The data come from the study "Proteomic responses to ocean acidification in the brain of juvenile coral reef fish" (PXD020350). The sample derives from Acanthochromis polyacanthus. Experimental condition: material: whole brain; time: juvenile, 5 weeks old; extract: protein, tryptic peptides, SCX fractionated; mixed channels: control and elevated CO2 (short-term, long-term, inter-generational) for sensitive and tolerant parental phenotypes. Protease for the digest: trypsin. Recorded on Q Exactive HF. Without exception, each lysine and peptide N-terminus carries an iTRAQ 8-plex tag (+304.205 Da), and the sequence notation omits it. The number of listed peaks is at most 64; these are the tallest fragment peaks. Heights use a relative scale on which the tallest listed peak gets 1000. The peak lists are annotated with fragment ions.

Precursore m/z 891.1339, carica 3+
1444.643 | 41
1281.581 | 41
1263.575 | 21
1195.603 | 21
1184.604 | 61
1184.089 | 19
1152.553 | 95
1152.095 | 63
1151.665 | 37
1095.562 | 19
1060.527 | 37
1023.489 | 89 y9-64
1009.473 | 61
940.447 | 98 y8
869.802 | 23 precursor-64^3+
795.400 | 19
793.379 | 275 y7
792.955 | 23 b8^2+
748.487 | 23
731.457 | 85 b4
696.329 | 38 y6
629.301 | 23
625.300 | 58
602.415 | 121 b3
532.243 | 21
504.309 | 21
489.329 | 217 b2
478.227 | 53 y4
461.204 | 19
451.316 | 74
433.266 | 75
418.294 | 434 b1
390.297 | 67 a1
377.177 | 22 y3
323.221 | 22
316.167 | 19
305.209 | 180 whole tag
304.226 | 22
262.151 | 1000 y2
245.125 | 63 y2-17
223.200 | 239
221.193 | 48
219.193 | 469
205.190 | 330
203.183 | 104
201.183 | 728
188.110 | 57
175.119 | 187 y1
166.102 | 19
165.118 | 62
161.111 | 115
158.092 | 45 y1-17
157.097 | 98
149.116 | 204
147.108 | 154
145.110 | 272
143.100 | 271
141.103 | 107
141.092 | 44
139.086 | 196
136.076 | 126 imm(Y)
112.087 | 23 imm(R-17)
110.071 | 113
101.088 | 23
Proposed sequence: LAIEKYEEM(+15.99)FPAFTDSR, 99%
Molecular formula: C107[13C]14H187N27[15N]2O36S
Error: -1.0 ppm
Backbone bonds with an ion: 12 of 16
Order not shown by the fragments: K5-E8, A12-F13